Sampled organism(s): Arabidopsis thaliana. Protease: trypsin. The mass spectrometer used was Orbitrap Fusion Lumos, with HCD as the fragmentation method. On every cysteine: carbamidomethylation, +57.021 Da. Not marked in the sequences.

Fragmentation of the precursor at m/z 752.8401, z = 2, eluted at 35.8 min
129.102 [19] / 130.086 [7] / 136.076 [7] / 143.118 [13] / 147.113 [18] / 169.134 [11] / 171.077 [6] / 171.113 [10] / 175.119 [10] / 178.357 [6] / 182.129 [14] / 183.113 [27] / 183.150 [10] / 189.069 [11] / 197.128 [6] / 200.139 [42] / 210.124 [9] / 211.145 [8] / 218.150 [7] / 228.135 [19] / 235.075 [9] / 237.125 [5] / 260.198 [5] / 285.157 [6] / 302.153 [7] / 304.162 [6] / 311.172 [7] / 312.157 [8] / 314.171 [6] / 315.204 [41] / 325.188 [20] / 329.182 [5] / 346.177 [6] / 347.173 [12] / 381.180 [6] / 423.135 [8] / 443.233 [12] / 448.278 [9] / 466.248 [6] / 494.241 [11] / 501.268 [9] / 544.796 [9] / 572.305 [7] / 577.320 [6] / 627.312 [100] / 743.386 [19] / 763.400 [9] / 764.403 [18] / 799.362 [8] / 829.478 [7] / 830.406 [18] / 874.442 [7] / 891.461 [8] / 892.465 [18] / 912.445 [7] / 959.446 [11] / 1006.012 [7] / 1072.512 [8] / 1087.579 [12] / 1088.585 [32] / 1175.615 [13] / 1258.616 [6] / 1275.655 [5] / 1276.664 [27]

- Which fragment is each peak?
  * 143.118 = a2
* 171.113 = b2
* 175.119 = y1
* 304.162 = y2
* 627.312 = y5
* 799.362 = y7
* 912.445 = y8

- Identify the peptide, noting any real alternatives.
  AVFDCIGDPPEER
Confidence: 99%